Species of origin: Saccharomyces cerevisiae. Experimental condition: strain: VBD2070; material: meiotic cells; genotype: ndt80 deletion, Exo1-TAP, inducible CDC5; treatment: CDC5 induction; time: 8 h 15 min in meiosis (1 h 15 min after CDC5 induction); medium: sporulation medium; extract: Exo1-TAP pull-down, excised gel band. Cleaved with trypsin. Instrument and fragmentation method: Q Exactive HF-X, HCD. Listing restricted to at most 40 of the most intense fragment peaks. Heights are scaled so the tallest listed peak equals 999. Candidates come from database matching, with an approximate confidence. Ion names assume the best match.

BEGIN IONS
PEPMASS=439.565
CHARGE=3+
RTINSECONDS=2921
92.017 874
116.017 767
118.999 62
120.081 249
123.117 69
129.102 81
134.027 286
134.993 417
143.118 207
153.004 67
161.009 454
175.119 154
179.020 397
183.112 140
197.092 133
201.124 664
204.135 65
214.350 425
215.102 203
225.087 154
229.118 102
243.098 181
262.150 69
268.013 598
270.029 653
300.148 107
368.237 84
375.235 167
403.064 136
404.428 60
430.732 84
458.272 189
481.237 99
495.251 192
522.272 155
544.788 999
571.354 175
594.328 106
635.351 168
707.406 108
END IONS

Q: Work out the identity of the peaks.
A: y1 175.12, a2 201.12, b2 229.12, y2 262.15, y3 375.24, y7(2+) 430.73, y8(2+) 495.25, y9(2+) 544.79

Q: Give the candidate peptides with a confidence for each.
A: DIVERAEELSR (prob. 0.99)

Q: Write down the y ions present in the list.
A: y1, y2, y3, y7, y8 and y9.

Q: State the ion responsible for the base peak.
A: The peak at m/z 544.788 comes from y9(2+), that is, the last 9 residues (VERAEELSR), charge 2+.

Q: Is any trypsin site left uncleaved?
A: 1 missed, following R5.

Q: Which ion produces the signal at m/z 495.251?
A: The signal at m/z 495.251 is annotated y8(2+): the last 8 residues (ERAEELSR), charge 2+.